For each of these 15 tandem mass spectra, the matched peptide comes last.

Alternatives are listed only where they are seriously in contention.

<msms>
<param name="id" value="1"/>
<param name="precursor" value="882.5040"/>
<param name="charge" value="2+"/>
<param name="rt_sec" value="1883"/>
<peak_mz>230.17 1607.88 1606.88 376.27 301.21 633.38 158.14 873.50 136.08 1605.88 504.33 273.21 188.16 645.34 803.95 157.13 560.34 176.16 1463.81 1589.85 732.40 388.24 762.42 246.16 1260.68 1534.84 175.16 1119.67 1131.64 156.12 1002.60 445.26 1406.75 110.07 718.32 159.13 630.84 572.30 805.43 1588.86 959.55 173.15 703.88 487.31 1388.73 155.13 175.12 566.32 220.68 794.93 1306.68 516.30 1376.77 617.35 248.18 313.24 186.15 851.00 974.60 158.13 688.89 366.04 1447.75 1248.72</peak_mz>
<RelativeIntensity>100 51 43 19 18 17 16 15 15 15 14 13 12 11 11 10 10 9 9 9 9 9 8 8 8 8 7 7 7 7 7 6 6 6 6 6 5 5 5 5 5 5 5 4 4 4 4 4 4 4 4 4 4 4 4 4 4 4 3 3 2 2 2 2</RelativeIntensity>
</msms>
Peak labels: y1 +K(+229.16) (376.27), y2 +Q (504.33), y3 +E (633.38), y4 +E (762.42), y5 +K(+229.16) (1119.67), y5^2+ (560.34), y6 +E (1248.72), y8 +GA (1376.77), y8^2+ (688.89), y9 +S (1463.81), y9^2+ (732.40), b1 +(+229.16)-A (301.21), b2 +S (388.24), b3 +G (445.26), b4 +A (516.30), b5 +E (645.34), b6 +K(+229.16) (1002.60), b7 +E (1131.64), b7^2+ (566.32), b8 +E (1260.68), b8^2+ (630.84), b9 +Q (1388.73), y2-17 (487.31), a1 (273.21), a5 (617.35), a6 (974.60), prec-18^2+ (873.50), whole tag (230.17)
Peptide matches:
1. (+229.16)-ASGAEK(+229.16)EEQK(+229.16) (99%)
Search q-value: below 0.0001
Protein: GTPase IMAP family member 4 (Gimap4, Q99JY3)
Organism: Mus musculus
Order taken from the database: none

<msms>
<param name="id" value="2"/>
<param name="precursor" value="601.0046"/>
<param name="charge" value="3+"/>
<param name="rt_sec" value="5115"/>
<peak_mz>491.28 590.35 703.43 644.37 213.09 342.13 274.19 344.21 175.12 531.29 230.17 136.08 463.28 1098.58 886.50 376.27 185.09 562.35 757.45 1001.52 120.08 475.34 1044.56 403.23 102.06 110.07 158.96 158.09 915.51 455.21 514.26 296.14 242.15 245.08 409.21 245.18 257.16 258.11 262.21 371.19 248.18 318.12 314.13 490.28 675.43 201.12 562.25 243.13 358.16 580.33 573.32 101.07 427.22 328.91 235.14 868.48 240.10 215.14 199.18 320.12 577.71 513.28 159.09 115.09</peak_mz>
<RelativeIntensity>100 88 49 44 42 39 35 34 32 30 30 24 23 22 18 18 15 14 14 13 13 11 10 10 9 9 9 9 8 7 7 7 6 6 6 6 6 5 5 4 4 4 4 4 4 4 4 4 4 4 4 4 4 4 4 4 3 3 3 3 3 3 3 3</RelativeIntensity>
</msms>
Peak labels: y1 +R (175.12), y2 +V (274.19), y3 +E (403.23), y4 +Q (531.29), y5 +I (644.37), y6 +I (757.45), y7 +E (886.50), y8 +D (1001.52), y9 +P (1098.58), b1 +(+229.16)-N (344.21), b2 +F (491.28), b3 +V (590.35), b4 +L (703.43), b6 +PD (915.51), b7 +E (1044.56), y1-17 (158.09), y2-17 (257.16), y4-18 (513.28), y4-17 (514.26), y7-18 (868.48), b3-17 (573.32), a2 (463.28), a3 (562.35), a4 (675.43), int. PD-28 (185.09), int. PD (213.09), int. EI-28 (215.14), int. QE-18 (240.10), int. IQ (242.15), int. EI (243.13), int. DE (245.08), int. QE (258.11), int. PDE (342.13), int. DEI (358.16), int. IQE (371.19), int. LPDE (455.21), Q immonium (101.07), E immonium (102.06), F immonium (120.08), whole tag (230.17)
Peptide matches:
1. (+229.16)-NFVLPDEIIQEVR (99%)
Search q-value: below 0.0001
Protein: MRG/MORF4L-binding protein (Mrgbp, Q9DAT2)
Organism: Mus musculus
Order taken from the database: none

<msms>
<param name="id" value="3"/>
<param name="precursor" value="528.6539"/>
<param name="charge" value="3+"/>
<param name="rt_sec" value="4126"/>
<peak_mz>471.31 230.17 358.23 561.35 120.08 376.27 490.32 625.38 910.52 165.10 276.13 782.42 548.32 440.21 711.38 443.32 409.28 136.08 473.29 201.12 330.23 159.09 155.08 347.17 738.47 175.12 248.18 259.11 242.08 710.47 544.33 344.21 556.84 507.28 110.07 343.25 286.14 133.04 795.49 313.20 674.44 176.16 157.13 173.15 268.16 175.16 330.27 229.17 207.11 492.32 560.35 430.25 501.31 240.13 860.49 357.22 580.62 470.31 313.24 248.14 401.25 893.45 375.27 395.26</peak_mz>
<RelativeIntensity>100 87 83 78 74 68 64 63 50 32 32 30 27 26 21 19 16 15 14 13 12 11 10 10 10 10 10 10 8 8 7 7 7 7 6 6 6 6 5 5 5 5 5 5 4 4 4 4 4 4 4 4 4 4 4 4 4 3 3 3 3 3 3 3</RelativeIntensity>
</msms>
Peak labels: y1 +K(+229.16) (376.27), y2 +N (490.32), y3 +A (561.35), y4 +I (674.44), b1 +(+229.16)-Q (358.23), b2 +I (471.31), b4 +PG (625.38), b5 +L (738.47), b6 +G (795.49), b7 +D (910.52), y2-17 (473.29), y3-17 (544.33), y9-18^2+ (548.32), a1 (330.23), a2 (443.32), a5 (710.47), int. PG (155.08), int. IPG (268.16), int. LGD (286.14), int. PGLGD (440.21), whole tag (230.17)
Peptide matches:
1. (+229.16)-QIPGLGDIANK(+229.16) (99%)
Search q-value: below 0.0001
Order taken from the database: P3-G4

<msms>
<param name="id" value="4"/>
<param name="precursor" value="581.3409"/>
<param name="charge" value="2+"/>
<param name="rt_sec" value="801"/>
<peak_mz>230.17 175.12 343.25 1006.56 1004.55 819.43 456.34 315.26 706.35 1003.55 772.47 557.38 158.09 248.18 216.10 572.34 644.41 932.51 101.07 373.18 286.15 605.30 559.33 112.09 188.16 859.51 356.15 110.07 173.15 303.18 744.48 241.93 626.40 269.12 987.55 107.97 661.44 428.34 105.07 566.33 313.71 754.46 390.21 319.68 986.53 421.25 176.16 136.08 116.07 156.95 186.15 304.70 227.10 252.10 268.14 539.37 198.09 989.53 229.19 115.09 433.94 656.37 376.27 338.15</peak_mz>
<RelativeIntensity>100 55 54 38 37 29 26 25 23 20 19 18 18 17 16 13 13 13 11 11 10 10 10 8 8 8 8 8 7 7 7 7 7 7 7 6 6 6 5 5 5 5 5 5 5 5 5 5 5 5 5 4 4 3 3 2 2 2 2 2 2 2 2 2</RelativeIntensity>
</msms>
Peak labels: y1 +R (175.12), y2 +Q (303.18), y3 +S (390.21), y5 +SQ (605.30), y6 +T (706.35), y7 +I (819.43), b1 +(+229.16)-L (343.25), b2 +I (456.34), b3 +T (557.38), b4 +S (644.41), b5 +Q (772.47), b6 +S (859.51), y1-17 (158.09), y2-17 (286.15), y3-17 (373.18), b3-18 (539.37), b4-18 (626.40), b5-18 (754.46), a1 (315.26), a2 (428.34), a5 (744.48), prec-18^2+ (572.34), int. SQ-18 (198.09), int. SQ (216.10), Q immonium (101.07), R-17 immonium (112.09), whole tag (230.17)
Peptide matches:
1. (+229.16)-LITSQSQR (99%)
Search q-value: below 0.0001
Protein: snRNA-activating protein complex subunit 4 (Snapc4, Q8BP86)
Organism: Mus musculus
Order taken from the database: none

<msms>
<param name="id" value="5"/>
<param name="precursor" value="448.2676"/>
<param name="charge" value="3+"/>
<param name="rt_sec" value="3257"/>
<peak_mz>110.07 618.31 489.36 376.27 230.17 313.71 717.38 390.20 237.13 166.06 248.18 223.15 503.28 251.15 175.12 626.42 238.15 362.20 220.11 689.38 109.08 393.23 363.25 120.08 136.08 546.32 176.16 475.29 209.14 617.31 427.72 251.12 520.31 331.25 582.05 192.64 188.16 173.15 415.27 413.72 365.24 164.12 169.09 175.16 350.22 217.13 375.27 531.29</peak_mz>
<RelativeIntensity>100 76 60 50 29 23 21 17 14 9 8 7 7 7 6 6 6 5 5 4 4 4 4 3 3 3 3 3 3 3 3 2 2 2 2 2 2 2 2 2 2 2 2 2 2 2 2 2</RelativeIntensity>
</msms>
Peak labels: y1 +K(+229.16) (376.27), y2 +L (489.36), y3 +H (626.42), y3^2+ (313.71), y4^2+ +V (363.25), b1 +(+229.16)-C(+57.02) (390.20), b2 +I (503.28), b3 +D (618.31), b4 +V (717.38), b5^2+ +H (427.72), a1 (362.20), a2 (475.29), a4 (689.38), int. VH-28 (209.14), int. HL-28 (223.15), int. VH (237.13), int. HL (251.15), int. VHL (350.22), H immonium (110.07), whole tag (230.17)
Peptide matches:
1. (+229.16)-C(+57.02)IDVHLK(+229.16) (99%)
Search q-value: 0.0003
Protein: Desmoplakin (Dsp, E9Q557)
Organism: Mus musculus
Order taken from the database: none

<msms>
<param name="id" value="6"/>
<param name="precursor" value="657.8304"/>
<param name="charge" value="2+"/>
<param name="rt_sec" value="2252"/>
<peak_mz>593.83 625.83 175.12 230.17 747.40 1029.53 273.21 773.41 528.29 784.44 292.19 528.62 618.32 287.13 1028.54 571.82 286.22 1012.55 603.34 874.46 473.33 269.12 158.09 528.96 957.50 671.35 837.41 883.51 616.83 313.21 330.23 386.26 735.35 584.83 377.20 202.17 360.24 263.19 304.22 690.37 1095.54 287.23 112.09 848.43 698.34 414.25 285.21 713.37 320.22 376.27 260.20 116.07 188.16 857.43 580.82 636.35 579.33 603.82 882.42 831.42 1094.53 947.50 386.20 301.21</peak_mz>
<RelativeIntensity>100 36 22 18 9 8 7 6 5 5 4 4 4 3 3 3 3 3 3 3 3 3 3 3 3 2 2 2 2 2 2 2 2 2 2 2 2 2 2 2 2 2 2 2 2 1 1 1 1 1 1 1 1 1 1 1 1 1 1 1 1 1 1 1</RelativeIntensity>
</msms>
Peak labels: y1 +R (175.12), y5 (603.34), y6 +S (690.37), y7 +M(+15.99) (837.41), b1 +(+229.16)-M(+15.99) (377.20), y1-17 (158.09), y2-17 (287.13), y3-17 (386.20), y7-64 (773.41), y8-64 (874.46), b2-64 (414.25), b5-64 (735.35), b6-64 (848.43), b7-64 (947.50), prec-64^2+ (625.83), R-17 immonium (112.09), whole tag (230.17)
Peptide matches:
1. (+229.16)-M(+15.99)TM(+15.99)SSLVER (90%)
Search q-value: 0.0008
Protein: Myotubularin-related protein 5 (Sbf1, Q6ZPE2)
Organism: Mus musculus
Order taken from the database: S5-E8

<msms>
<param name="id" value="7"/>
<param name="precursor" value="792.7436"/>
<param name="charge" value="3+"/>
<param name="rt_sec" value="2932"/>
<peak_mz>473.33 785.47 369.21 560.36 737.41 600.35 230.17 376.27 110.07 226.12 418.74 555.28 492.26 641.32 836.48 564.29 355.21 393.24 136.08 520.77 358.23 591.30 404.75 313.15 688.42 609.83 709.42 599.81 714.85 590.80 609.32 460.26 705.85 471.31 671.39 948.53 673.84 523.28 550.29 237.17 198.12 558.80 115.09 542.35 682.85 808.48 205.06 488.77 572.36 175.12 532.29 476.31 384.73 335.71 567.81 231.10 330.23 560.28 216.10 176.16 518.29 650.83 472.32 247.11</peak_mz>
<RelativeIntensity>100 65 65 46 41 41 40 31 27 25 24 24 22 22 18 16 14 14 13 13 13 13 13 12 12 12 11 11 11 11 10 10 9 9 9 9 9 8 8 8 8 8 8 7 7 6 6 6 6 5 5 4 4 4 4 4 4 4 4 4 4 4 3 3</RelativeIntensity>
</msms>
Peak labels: y1 +K(+229.16) (376.27), y2 +P (473.33), y2^2+ (237.17), y3 +S (560.36), y4 +Q (688.42), y5 +P (785.47), y5^2+ (393.24), y6 +Y (948.53), b1 +(+229.16)-Q (358.23), b2 +L (471.31), b3 +E (600.35), b4 +H (737.41), b4^2+ (369.21), b5 +V (836.48), b5^2+ (418.74), b6^2+ +M(+15.99) (492.26), b7^2+ +G (520.77), b8^2+ +S (564.29), b9^2+ +A (599.81), b11^2+ +TE (714.85), y3-18 (542.35), y4-17 (671.39), y4-18^2+ (335.71), y5-17^2+ (384.73), b8-18^2+ (555.28), b9-18^2+ (590.80), b10-18^2+ (641.32), b11-18^2+ (705.85), a1 (330.23), a3 (572.36), a4 (709.42), a5 (808.48), int. PQ-28 (198.12), int. M(+15.99)G (205.06), int. QS (216.10), int. PQ (226.12), int. TE (231.10), int. VM(+15.99) (247.11), int. PQS (313.15), H immonium (110.07), Y immonium (136.08), whole tag (230.17), b9-18^2+ isotope (591.30)
Peptide matches:
1. (+229.16)-QLEHVM(+15.99)GSATEYPQSPK(+229.16) (99%)
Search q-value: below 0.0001
Protein: Kinesin-like protein KIF15 (Kif15, Q6P9L6)
Organism: Mus musculus
Order taken from the database: T10-E11

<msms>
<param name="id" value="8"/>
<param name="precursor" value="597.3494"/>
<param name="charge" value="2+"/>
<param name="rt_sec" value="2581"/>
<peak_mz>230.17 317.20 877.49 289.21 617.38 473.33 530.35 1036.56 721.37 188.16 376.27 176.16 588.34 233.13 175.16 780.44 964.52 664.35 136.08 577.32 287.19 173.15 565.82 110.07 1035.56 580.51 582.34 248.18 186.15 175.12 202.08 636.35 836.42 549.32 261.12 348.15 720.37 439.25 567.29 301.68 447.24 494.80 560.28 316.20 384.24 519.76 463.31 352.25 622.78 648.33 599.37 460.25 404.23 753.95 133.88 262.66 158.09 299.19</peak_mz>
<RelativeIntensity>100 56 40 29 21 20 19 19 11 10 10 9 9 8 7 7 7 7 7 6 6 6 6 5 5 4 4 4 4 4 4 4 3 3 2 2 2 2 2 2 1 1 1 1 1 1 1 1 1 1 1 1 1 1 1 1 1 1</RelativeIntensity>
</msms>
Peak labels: y1 +K(+229.16) (376.27), y2 +P (473.33), y3 +G (530.35), y4 +S (617.38), y5 +Y (780.44), y6 +P (877.49), y6^2+ (439.25), b1 +(+229.16)-S (317.20), b3 +PY (577.32), b4 +S (664.35), b5 +G (721.37), y4-18 (599.37), a1 (289.21), a3 (549.32), a4 (636.35), prec-18^2+ (588.34), int. PY-28 (233.13), int. PY (261.12), int. PYS (348.15), Y immonium (136.08), whole tag (230.17)
Peptide matches:
1. (+229.16)-SPYSGPK(+229.16) (99%)
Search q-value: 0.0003
Protein: RNA-binding protein 39 (Rbm39, Q8VH51)
Organism: Mus musculus
Order taken from the database: none

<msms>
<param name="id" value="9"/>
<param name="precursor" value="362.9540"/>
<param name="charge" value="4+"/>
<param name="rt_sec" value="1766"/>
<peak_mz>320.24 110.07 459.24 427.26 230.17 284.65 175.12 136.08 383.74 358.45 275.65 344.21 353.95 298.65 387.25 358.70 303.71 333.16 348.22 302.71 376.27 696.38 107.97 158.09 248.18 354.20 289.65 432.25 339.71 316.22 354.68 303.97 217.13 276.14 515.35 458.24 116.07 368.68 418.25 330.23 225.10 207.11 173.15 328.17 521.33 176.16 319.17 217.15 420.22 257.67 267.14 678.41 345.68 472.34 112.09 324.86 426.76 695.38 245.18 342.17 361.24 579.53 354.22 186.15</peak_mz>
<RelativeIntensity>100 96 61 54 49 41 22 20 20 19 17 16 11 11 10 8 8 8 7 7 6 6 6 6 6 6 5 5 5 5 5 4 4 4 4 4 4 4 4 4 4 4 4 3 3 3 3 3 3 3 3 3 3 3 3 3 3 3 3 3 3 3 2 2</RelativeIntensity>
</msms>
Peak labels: y1 +R (175.12), y3^2+ +YK(+229.16) (348.22), y4^2+ +A (383.74), y5^2+ +S (427.26), b1 +(+229.16)-N (344.21), b2 +D (459.24), b3^2+ +H (298.65), b4^2+ +S (342.17), y1-17 (158.09), y2-17 (515.35), y3-17 (678.41), y3-17^2+ (339.71), y5-18^2+ (418.25), b3-18^2+ (289.65), b4-18^2+ (333.16), b5-18^2+ (368.68), a1 (316.22), prec-18^4+ (358.45), prec-17^4+ (358.70), int. HS (225.10), int. YK(+229.16) (521.33), H immonium (110.07), R-17 immonium (112.09), Y immonium (136.08), whole tag (230.17)
Peptide matches:
1. (+229.16)-NDHSAYK(+229.16)R (99%)
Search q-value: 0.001
Order taken from the database: Y6-K7

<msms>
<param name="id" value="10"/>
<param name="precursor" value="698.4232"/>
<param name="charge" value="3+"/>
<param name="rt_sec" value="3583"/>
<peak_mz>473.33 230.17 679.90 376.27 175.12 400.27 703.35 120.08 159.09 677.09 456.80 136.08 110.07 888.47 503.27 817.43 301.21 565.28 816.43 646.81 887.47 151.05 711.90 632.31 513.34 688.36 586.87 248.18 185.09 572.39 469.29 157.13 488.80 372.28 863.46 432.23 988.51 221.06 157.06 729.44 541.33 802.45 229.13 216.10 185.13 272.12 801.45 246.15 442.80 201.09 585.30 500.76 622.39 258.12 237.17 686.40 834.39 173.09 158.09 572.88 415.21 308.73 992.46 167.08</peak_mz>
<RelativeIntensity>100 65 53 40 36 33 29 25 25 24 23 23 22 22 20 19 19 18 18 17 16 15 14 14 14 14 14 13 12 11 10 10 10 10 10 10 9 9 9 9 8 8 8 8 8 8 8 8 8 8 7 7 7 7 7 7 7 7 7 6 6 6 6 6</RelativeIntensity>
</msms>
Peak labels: y1 +K(+229.16) (376.27), y2 +P (473.33), y2^2+ (237.17), y3 +V (572.39), b4^2+ (488.80), b8^2+ (711.90), prec-64^3+ (677.09), F immonium (120.08), whole tag (230.17)
Peptide matches:
1. (+229.16)-M(+15.99)K(+229.16)IELFADVVPK(+229.16) (90%)
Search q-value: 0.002
Order taken from the database: M1-E4, L5-D8

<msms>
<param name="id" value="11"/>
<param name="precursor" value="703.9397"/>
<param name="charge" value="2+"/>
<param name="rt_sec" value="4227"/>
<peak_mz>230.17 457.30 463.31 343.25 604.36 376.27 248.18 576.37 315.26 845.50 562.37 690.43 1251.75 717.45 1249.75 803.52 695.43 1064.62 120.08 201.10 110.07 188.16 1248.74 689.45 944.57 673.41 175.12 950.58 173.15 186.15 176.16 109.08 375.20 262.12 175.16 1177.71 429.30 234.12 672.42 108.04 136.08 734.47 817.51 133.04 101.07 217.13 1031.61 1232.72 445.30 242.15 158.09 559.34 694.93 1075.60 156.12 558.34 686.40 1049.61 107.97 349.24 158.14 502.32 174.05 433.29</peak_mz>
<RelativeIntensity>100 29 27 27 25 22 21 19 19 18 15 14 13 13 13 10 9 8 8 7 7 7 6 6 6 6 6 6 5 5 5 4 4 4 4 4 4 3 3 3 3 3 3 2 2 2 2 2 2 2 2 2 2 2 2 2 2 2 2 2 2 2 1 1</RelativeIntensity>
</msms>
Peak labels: y1 +K(+229.16) (376.27), y2 +S (463.31), y3 +V (562.37), y4 +Q (690.43), y5 +I (803.52), y6 +F (950.58), y7 +N (1064.62), b1 +(+229.16)-L (343.25), b2 +N (457.30), b3 +F (604.36), b4 +I (717.45), b5 +Q (845.50), b6 +V (944.57), b7 +S (1031.61), y2-18 (445.30), y4-18 (672.42), y4-17 (673.41), a1 (315.26), a2 (429.30), a3 (576.37), a4 (689.45), a5 (817.51), prec-18^2+ (694.93), prec-17^2+ (695.43), int. NF-28 (234.12), int. IQ (242.15), int. NF (262.12), int. NFI (375.20), Q immonium (101.07), F immonium (120.08), whole tag (230.17)
Peptide matches:
1. (+229.16)-LNFIQVSK(+229.16) (99%)
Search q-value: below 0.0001
Protein: Integrator complex subunit 9 (Ints9, Q8K114)
Organism: Mus musculus
Order taken from the database: none

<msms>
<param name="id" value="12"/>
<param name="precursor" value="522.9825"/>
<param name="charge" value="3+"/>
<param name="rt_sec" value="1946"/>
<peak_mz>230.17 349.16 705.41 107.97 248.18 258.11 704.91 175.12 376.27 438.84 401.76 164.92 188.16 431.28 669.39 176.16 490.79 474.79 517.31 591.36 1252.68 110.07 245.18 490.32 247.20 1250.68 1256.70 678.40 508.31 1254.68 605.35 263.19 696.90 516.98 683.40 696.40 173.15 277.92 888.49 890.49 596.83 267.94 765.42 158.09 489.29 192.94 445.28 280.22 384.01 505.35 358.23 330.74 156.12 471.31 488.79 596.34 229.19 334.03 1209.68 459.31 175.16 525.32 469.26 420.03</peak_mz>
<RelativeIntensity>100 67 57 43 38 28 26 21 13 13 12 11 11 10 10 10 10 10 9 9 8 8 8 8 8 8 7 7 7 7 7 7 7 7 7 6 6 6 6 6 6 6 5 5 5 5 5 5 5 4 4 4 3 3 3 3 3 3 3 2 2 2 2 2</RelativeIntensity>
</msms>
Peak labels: y1 +K(+229.16) (376.27), y2 +N (490.32), y3 +T (591.36), y4 +S (678.40), y5 +S (765.42), b3^2+ +(+229.16)-K(+229.16)TN (401.76), b4^2+ +S (445.28), b5^2+ +S (488.79), b7^2+ +TN (596.34), prec-18^3+ (516.98), prec-17^3+ (517.31), whole tag (230.17)
Peptide matches:
1. (+229.16)-K(+229.16)TNSSTNK(+229.16) (90%)
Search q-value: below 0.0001
Protein: von Willebrand factor A domain-containing protein 5A (Vwa5a, Q99KC8)
Organism: Mus musculus
Order taken from the database: K1-N3

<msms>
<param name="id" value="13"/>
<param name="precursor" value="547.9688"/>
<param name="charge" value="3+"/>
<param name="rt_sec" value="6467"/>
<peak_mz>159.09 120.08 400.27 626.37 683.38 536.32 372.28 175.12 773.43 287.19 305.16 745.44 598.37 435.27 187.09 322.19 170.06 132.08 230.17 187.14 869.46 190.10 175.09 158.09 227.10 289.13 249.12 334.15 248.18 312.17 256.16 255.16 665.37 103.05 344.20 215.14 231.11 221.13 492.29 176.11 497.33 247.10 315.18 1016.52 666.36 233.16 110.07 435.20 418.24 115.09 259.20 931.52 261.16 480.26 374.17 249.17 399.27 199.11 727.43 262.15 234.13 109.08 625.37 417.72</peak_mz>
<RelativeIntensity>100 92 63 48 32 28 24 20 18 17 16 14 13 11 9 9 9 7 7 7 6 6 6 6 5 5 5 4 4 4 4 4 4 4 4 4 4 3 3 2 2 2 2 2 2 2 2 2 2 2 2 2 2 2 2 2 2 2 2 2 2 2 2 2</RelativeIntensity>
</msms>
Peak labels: y1 +R (175.12), y2 +F (322.19), y3 +I (435.27), y4 +T (536.32), y5 +F (683.38), y6 +W (869.46), y7 +F (1016.52), b1 +(+229.16)-G (287.19), b2 +I (400.27), b3 +P (497.33), b4 +E (626.37), b5 +F (773.43), y1-17 (158.09), y2-17 (305.16), y3-17 (418.24), y5-18 (665.37), y5-17 (666.36), a1 (259.20), a2 (372.28), a4 (598.37), a5 (745.44), int. TI-28 (187.14), int. PE-28 (199.11), int. TI (215.14), int. FT-28 (221.13), int. PE (227.10), int. FT-18 (231.11), int. IF-28 (233.16), int. FT (249.12), int. IF (261.16), int. FW (334.15), int. PEF (374.17), int. WFT (435.20), F immonium (120.08), W immonium (159.09), whole tag (230.17)
Peptide matches:
1. (+229.16)-GIPEFWFTIFR (99%)
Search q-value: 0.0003
Protein: Nucleosome assembly protein 1-like 4 (Nap1l4, Q78ZA7)
Organism: Mus musculus
Order taken from the database: none

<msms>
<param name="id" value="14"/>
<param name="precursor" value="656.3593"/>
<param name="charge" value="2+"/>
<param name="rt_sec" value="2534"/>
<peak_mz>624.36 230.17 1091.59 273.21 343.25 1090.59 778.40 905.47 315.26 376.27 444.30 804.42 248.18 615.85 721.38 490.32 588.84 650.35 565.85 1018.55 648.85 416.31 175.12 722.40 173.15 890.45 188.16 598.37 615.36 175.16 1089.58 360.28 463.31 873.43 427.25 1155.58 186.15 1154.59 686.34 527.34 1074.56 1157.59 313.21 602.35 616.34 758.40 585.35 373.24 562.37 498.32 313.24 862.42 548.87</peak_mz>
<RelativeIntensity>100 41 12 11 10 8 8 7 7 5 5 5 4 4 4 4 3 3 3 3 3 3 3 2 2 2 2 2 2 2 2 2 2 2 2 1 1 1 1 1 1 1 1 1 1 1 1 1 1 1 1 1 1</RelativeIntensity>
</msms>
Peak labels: y1 +K(+229.16) (376.27), y2 +N (490.32), y3 +C(+57.02) (650.35), y4 +A (721.38), b1 +(+229.16)-L (343.25), b2 +T (444.30), y5-64 (804.42), y6-64 (905.47), b3-64 (527.34), b4-64 (598.37), b5-64 (758.40), a1 (315.26), a2 (416.31), prec-64^2+ (624.36), whole tag (230.17)
Peptide matches:
1. (+229.16)-LTM(+15.99)AC(+57.02)NK(+229.16) (90%)
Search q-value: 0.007
Protein: Filaggrin-2 (FLG2, Q5D862)
Organism: Homo sapiens
Order taken from the database: none

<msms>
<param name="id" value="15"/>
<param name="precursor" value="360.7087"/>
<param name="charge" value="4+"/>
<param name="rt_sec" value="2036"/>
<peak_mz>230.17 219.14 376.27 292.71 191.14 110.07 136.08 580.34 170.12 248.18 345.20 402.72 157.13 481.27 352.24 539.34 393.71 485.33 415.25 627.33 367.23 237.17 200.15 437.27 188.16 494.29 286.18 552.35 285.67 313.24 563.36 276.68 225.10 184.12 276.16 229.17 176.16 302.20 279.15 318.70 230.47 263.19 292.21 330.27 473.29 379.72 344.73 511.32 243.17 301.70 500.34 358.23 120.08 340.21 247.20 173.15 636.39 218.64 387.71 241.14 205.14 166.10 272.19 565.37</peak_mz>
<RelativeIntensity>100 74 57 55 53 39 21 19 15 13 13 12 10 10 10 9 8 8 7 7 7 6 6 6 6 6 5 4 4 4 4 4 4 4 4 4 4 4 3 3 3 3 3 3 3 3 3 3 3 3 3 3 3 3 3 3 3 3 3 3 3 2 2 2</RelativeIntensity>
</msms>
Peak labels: y1 +K(+229.16) (376.27), y2 +Y (539.34), y3 +P (636.39), y3^2+ (318.70), b1 +(+229.16)-H (367.23), b1^2+ (184.12), b2 +N (481.27), b2^2+ (241.14), b3 +V (580.34), b5^2+ +HS (402.72), b5-18^2+ (393.71), a3 (552.35), H immonium (110.07), Y immonium (136.08), whole tag (230.17)
Peptide matches:
1. (+229.16)-HNVHSPYK(+229.16) (99%)
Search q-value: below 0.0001
Protein: Chromosome alignment-maintaining phosphoprotein 1 (Champ1, Q8K327)
Organism: Mus musculus
Order taken from the database: H4-S5

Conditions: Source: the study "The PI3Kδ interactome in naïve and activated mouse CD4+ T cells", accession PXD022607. The sample under study is from Mus musculus. Experimental condition: material: CD4+ T cell blasts; extract: streptavidin affinity purification; mixed: p110δ-AviTag vs control pull-down, unstimulated vs TCR-stimulated. The proteins underwent trypsin digestion. MS/MS on Q Exactive Plus, fragmentation by HCD.